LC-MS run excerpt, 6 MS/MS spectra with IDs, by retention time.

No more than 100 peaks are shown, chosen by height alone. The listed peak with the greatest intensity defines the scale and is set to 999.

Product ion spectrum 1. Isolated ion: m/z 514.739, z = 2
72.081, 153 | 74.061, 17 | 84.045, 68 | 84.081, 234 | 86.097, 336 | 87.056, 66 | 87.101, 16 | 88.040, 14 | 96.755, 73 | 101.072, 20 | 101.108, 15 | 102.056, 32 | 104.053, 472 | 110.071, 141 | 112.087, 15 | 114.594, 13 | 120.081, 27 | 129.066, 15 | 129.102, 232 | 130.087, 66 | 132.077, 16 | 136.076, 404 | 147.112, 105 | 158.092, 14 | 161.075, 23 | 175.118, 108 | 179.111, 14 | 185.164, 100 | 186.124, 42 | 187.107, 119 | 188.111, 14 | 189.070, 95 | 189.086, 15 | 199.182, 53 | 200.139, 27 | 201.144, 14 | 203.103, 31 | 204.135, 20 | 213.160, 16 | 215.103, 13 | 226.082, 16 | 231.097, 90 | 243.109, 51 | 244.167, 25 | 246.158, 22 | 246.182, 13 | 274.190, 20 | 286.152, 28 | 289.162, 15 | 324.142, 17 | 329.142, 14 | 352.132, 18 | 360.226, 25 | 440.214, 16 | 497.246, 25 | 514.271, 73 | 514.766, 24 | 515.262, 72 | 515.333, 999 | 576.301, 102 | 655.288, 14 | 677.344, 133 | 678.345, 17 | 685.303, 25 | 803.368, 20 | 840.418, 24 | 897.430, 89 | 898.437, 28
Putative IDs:
#1 MGYTSENVK, 99%
Share of listed intensity explained: 47% | Bond coverage: 7 of 8 | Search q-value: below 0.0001 | Observed mass: 1027.463 Da
Ions assigned:
72.081,immonium V
74.061,immonium T
84.045,immonium E-H2O
84.081,immonium K-NH3
87.056,immonium N
101.108,immonium K
102.056,immonium E
104.053,immonium M
129.102,y(1)-H2O
130.087,y(1)-NH3
136.076,immonium Y
147.112,y(1)
161.075,a(2)
189.070,b(2)
189.086,TS internal
246.182,y(2)
324.142,a(3)
352.132,b(3)
360.226,y(3)
440.214,y(8)-H2O++
576.301,y(5)
677.344,y(6)
678.345,y(6) M+1
840.418,y(7)
897.430,y(8)
898.437,y(8) M+1

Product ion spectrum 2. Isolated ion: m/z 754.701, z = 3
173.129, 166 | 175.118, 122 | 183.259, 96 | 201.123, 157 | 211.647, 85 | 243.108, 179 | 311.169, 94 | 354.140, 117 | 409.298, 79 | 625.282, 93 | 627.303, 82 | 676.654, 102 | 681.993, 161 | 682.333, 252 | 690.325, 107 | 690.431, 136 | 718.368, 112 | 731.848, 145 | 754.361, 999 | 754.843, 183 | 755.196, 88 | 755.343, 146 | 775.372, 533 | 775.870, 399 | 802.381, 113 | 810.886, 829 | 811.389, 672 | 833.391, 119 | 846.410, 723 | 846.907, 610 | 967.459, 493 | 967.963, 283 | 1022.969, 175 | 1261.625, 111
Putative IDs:
#1 VTQNQAASNSSVNKDNNLAMR, 99%
Share of listed intensity explained: 70% | Bond coverage: 10 of 20 | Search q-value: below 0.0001 | Observed mass: 2261.081 Da
Ions assigned:
173.129,a(2)
175.118,y(1)
201.123,b(2)
243.108,QN internal
311.169,b(3)-H2O
625.282,b(6)-NH3
718.368,y(6)
731.848,y(13)++
775.372,y(14)++
775.870,y(14)++ M+1
802.381,y(15)-NH3++
810.886,y(15)++
811.389,y(15)++ M+1
833.391,y(7)
846.410,y(16)++
846.907,y(16)++ M+1
967.459,y(18)++
967.963,y(18)++ M+1
1022.969,y(19)-NH3++
1261.625,y(11)

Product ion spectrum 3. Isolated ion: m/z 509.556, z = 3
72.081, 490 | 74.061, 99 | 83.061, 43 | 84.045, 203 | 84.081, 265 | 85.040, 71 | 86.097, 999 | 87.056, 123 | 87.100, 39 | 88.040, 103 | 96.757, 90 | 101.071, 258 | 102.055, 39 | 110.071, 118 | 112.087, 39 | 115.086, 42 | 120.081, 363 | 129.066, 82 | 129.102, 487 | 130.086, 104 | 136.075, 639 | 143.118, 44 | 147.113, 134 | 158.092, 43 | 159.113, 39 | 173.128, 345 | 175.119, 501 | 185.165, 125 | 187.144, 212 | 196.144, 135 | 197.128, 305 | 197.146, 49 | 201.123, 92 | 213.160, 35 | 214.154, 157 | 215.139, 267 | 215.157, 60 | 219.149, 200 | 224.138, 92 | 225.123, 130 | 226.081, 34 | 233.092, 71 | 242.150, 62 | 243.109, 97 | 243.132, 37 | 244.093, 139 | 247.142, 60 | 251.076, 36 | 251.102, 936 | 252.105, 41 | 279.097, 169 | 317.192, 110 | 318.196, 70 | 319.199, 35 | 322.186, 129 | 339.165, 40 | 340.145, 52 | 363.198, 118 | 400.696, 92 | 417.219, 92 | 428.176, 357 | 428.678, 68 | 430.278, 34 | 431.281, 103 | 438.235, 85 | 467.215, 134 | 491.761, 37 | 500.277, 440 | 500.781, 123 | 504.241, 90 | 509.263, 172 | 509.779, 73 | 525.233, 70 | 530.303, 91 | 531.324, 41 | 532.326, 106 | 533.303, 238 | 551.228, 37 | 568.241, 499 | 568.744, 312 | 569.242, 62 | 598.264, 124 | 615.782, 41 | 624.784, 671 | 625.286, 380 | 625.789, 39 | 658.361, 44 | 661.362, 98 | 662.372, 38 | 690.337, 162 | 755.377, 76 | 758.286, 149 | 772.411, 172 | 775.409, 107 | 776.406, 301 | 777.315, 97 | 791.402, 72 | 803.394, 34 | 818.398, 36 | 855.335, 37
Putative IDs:
#1 DYISDRPETC[+57.0215]DR, 99%
Share of listed intensity explained: 38% | Bond coverage: 6 of 11 | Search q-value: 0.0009 | Observed mass: 1525.646 Da
Ions assigned:
74.061,immonium T
84.045,immonium E-H2O
86.097,immonium L/I
87.100,immonium L/I M+1
88.040,a(1)
102.055,immonium E
112.087,immonium R-NH3
136.075,immonium Y
158.092,y(1)-NH3
175.119,y(1)
251.102,a(2)
252.105,a(2) M+1
279.097,b(2)
467.215,y(7)++
551.228,y(4)
568.241,y(9)++
568.744,y(9)++ M+1
569.242,y(9)++ M+2
615.782,y(10)-H2O++
624.784,y(10)++
625.286,y(10)++ M+1
625.789,y(10)++ M+2
777.315,y(6)

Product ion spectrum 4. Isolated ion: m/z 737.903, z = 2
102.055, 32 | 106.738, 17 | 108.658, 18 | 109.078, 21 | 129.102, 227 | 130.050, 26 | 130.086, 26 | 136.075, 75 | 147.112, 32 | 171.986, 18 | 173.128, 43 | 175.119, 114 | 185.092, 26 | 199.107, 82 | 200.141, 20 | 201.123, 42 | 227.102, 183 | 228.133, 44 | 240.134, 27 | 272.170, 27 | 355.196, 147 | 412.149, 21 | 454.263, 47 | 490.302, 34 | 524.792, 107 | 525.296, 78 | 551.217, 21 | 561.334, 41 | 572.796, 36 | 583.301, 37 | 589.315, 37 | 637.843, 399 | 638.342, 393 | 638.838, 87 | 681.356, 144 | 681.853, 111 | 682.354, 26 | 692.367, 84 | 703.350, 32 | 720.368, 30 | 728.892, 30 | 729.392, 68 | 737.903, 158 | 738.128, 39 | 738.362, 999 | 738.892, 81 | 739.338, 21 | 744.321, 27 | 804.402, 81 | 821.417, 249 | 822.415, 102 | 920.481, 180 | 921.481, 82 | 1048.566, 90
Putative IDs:
#1 LSPEKVEMATLTR, 99%
Share of listed intensity explained: 58% | Bond coverage: 10 of 12 | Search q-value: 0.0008 | Observed mass: 1473.791 Da
Ions assigned:
102.055,immonium E
173.128,a(2)
175.119,y(1)
185.092,SP internal
199.107,PE-CO internal
201.123,b(2)
227.102,PE internal
355.196,PEK internal
454.263,PEKV internal
490.302,y(4)
524.792,y(9)++
525.296,y(9)++ M+1
561.334,y(5)
589.315,y(10)++
637.843,y(11)++
638.342,y(11)++ M+1
681.356,y(12)++
681.853,y(12)++ M+1
682.354,y(12)++ M+2
692.367,y(6)
728.892,parent-H2O++
729.392,parent-NH3++
737.903,parent++
821.417,y(7)
822.415,y(7) M+1
920.481,y(8)
921.481,y(8) M+1

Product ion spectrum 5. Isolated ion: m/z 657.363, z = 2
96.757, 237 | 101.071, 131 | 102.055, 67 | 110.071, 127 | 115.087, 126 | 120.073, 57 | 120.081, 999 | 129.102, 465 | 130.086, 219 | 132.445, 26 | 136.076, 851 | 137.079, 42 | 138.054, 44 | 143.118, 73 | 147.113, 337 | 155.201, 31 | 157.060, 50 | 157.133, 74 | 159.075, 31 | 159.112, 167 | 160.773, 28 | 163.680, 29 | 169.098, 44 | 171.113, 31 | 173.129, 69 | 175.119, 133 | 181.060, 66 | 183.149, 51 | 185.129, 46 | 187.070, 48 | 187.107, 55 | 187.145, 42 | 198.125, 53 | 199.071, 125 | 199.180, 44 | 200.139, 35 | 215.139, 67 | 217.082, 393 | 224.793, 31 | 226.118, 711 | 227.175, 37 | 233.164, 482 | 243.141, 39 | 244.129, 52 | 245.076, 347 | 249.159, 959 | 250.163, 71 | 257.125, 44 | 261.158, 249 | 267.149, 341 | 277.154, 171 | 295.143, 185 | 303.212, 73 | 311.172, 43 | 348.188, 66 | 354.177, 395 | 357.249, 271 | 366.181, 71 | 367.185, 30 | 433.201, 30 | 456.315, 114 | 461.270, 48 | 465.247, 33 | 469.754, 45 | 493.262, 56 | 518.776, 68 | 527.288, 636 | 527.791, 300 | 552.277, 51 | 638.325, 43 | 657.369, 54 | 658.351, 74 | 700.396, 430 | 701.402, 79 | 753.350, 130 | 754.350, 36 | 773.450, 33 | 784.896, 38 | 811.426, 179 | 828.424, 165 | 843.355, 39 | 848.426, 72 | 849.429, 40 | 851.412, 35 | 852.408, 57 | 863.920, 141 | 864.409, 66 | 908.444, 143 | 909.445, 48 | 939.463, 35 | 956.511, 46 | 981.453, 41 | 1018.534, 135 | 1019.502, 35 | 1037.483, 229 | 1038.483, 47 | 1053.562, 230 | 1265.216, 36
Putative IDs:
#1 IFPQQPAALSNK, 99%
Share of listed intensity explained: 38% | Bond coverage: 7 of 11 | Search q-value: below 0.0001 | Observed mass: 1312.711 Da
Ions assigned:
101.071,immonium Q
120.081,immonium F
129.102,y(1)-H2O
130.086,y(1)-NH3
147.113,y(1)
233.164,a(2)
244.129,y(2)-NH3
261.158,b(2)
348.188,y(3)
354.177,PQQ internal
461.270,y(4)
469.754,y(9)-H2O++
518.776,y(10)-NH3++
527.288,y(10)++
527.791,y(10)++ M+1
700.396,y(7)
701.402,y(7) M+1
811.426,y(8)-NH3
956.511,y(9)
1053.562,b(10)

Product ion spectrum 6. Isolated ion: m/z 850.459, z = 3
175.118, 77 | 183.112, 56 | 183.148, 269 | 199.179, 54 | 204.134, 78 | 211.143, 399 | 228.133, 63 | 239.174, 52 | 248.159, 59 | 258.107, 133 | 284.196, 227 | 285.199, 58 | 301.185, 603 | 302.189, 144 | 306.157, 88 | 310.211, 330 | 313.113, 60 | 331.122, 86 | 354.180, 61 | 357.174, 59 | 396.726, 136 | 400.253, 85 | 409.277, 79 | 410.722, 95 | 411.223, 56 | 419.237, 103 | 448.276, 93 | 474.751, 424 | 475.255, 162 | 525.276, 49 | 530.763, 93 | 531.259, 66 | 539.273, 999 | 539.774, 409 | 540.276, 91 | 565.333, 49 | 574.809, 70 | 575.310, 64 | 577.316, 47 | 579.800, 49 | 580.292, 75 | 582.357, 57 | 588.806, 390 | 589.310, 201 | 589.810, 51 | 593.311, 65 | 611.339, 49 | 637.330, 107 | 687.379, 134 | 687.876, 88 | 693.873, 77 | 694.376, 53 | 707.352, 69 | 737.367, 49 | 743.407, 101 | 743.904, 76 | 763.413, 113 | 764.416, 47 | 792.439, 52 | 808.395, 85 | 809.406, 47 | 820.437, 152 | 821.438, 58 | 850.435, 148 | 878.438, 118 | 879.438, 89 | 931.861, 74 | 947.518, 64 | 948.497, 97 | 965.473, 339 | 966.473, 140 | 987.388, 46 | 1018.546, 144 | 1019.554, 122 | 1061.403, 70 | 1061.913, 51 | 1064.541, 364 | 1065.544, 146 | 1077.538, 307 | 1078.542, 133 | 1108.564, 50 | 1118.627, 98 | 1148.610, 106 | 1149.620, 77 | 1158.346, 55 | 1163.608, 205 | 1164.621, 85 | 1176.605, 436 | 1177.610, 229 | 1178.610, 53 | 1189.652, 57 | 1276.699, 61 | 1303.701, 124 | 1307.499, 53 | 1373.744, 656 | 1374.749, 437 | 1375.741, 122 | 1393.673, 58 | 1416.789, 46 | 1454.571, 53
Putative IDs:
#1 GHRIENIQEVPLVVSDSVESITK, 99%
Share of listed intensity explained: 73% | Bond coverage: 15 of 22 | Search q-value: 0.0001 | Observed mass: 2548.355 Da
Ions assigned:
183.148,PL-CO internal
211.143,PL internal
228.133,NI internal
248.159,y(2)
258.107,QE internal
310.211,VPL internal
354.180,b(6)++
357.174,IEN internal
409.277,VPLV internal
410.722,b(7)++
411.223,b(7)++ M+1
448.276,y(4)
474.751,b(8)++
475.255,b(8)++ M+1
530.763,b(9)-NH3++
531.259,b(9)-NH3++ M+1
539.273,b(9)++
539.774,b(9)++ M+1
540.276,b(9)++ M+2
577.316,y(5)
579.800,b(10)-H2O++
580.292,b(10)-NH3++
588.806,b(10)++
589.310,b(10)++ M+1
589.810,b(10)++ M+2
593.311,b(5)
611.339,PLVVSD internal
637.330,b(11)++
687.379,y(13)++
687.876,y(13)++ M+1
693.873,b(12)++
694.376,b(12)++ M+1
707.352,b(6)
743.407,b(13)++
743.904,b(13)++ M+1
763.413,y(7)
764.416,y(7) M+1
792.439,a(7)
820.437,b(7)
821.438,b(7) M+1
878.438,y(8)
879.438,y(8) M+1
948.497,b(8)
965.473,y(9)
966.473,y(9) M+1
1064.541,y(10)
1065.544,y(10) M+1
1077.538,b(9)
1078.542,b(9) M+1
1148.610,a(10)
1149.620,a(10) M+1
1163.608,y(11)
1164.621,y(11) M+1
1176.605,b(10)
1177.610,b(10) M+1
1178.610,b(10) M+2
1276.699,y(12)
1373.744,y(13)
1374.749,y(13) M+1
1375.741,y(13) M+2

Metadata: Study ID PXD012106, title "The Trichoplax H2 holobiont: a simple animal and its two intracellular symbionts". Species of origin: Trichoplax sp. H2. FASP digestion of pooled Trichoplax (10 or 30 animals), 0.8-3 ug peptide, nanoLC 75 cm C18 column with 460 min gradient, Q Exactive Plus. Sample conditions: material: whole animals. Digested with trypsin. Which fragmentation method? HCD.